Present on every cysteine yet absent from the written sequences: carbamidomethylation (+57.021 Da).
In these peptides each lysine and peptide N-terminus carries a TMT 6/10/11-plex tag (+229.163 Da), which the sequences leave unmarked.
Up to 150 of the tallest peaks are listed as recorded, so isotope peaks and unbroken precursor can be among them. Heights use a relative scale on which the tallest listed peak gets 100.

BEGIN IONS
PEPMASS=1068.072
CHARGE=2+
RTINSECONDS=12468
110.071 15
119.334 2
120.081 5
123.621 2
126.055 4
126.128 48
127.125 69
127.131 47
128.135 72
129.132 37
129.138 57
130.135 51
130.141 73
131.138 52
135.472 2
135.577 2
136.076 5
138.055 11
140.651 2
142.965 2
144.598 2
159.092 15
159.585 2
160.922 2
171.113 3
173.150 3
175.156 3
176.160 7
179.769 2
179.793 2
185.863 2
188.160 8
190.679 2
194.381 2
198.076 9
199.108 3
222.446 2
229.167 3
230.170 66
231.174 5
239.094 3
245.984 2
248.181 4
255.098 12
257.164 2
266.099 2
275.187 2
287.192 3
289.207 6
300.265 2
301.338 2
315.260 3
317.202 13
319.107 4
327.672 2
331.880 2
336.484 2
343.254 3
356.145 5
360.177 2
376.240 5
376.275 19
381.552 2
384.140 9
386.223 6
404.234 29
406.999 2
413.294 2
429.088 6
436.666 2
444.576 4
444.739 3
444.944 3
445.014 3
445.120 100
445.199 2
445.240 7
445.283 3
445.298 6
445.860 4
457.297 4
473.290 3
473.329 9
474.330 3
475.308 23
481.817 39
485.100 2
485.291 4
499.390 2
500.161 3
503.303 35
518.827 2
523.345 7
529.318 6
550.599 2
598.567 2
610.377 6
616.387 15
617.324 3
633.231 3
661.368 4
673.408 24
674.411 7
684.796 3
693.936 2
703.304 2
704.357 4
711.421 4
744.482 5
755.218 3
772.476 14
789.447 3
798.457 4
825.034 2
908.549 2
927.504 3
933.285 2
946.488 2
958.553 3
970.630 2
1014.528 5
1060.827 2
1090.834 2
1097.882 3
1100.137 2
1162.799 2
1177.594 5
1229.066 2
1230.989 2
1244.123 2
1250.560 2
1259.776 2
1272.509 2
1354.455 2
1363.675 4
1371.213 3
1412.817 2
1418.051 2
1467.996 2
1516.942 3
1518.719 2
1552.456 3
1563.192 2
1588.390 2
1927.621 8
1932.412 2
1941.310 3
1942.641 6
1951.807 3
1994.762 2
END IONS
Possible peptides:
  SSVIGVWYSESTSFK (99%)
Modifications: only the fixed ones | Explained intensity: 62% | Backbone bonds with an ion: 14 of 14 | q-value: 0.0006 | Neutral mass: 2134.129 Da | Peptide ends: one end was not made by the enzyme | Stretches of unproven order: none
Peak assignments: immonium F 120.081, tag reporter 126.128, tag reporter 127.125, tag reporter 127.131, tag reporter 128.135, tag reporter 129.132, tag reporter 129.138, tag reporter 130.135, tag reporter 130.141, tag reporter 131.138, immonium Y 136.076, immonium W 159.092, cleaved tag 230.170, cleaved tag M+1 231.174, a1+ 289.207, b1+ 317.202, a2+ 376.240, y1+ 376.275, b2-H2O+ 386.223, b2+ 404.234, a3+ 475.308, b3-H2O+ 485.291, b3+ 503.303, y2+ 523.345, y3+ 610.377, b4+ 616.387, b5+ 673.408, b5+ M+1 674.411, y4+ 711.421, a6+ 744.482, b6+ 772.476, y5+ 798.457, y6+ 927.504, b7+ 958.553, y7+ 1014.528, y8+ 1177.594, y9+ 1363.675

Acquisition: The sample was sourced from Homo sapiens. Sample details: material: seminal plasma. Cleaved with trypsin. Spectra were recorded on LTQ Orbitrap Velos using HCD fragmentation.